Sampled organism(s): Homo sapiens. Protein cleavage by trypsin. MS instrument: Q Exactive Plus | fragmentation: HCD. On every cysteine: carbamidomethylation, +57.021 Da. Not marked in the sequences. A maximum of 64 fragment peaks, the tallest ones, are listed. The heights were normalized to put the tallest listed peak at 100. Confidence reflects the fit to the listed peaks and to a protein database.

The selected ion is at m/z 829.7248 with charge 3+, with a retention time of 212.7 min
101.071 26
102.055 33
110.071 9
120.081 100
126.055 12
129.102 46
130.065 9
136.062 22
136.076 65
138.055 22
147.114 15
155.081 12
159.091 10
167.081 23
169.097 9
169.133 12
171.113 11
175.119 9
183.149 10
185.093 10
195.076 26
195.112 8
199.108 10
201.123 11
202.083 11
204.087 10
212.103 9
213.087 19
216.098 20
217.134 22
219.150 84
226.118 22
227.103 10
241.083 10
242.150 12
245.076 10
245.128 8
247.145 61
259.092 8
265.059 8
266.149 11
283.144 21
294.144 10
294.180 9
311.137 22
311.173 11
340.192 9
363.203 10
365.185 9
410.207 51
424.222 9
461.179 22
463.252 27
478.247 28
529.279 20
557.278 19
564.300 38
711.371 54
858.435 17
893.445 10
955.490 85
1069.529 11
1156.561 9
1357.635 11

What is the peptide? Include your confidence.
FVYFLPS[Phospho]PVNSSNPFFTSQTK
Match confidence: 95%
Alternative assignments: none

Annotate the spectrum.
147.114 [y1]; 463.252 [y4]; 564.300 [y5]; 711.371 [y6]; 858.435 [y7]; 955.490 [y8]; 478.247 [y8^2+]; 1069.529 [y9]; 1156.561 [y10]; 1357.635 [y12]; 247.145 [b2]; 410.207 [b3]; 557.278 [b4]; 129.102 [y1-H2O]; 219.150 [a2]; 529.279 [a4]; 202.083 [int(NS)]; 212.103 [int(NP)]; 216.098 [int(SQ)]; 217.134 [int(PF-CO)]; 245.128 [int(PF)]; 265.059 [int(PS[Phospho])]; 283.144 [int(YF-CO)]; 311.137 [int(YF)]; 311.173 [int(PVN)]; 424.222 [int(YFL)]; 461.179 [int(PS[Phospho]PV)]; 101.071 [Q immonium]; 120.081 [F immonium]; 136.076 [Y immonium]

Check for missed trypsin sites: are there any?
Missed sites: 0.

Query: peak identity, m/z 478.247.
Ion y8^2+ is the peak at m/z 478.247: the last 8 residues (PFFTSQTK), charge 2+.

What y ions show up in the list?
y1, y4, y5, y6, y7, y8, y9, y10 and y12.